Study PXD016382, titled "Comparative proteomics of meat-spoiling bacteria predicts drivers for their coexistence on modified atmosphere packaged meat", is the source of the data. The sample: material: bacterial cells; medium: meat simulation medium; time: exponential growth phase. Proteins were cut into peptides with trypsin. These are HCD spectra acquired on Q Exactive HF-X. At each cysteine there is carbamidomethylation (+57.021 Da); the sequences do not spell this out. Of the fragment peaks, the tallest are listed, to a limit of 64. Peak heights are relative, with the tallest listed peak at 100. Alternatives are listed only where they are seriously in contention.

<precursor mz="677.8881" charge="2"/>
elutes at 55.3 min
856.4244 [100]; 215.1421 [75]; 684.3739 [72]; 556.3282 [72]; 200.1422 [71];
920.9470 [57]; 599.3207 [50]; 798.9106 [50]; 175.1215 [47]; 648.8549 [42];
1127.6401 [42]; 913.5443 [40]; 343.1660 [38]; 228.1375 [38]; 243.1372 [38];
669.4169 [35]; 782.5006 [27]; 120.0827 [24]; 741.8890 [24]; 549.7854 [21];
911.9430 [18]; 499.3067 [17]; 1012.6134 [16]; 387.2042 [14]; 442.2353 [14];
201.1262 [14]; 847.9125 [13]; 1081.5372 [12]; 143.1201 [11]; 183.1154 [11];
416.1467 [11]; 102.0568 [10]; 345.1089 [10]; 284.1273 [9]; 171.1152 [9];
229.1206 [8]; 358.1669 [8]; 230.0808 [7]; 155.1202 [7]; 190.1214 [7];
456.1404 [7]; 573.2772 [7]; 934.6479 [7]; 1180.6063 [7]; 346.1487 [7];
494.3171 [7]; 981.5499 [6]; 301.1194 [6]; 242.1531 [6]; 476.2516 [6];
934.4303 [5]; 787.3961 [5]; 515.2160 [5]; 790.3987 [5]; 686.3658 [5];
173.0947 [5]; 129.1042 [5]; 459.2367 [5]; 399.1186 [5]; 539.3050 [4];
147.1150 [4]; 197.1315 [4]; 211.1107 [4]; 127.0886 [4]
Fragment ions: 175.1215 -> y1; 499.3067 -> y4; 556.3282 -> y5; 669.4169 -> y6; 782.5006 -> y7; 913.5443 -> y8; 1012.6134 -> y9; 1127.6401 -> y10; 228.1375 -> b2; 343.1660 -> b3; 442.2353 -> b4; 573.2772 -> b5; 686.3658 -> b6; 539.3050 -> y5-NH3; 211.1107 -> b2-NH3; 200.1422 -> a2; 346.1487 -> internal DVM; 459.2367 -> internal IDVM
Likeliest peptide: NIDVMLLGPQVR - very high
Modified residues: none | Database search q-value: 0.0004 | Neutral mass: 1353.762 Da | Order not shown by the fragments: N1-I2, P9-V11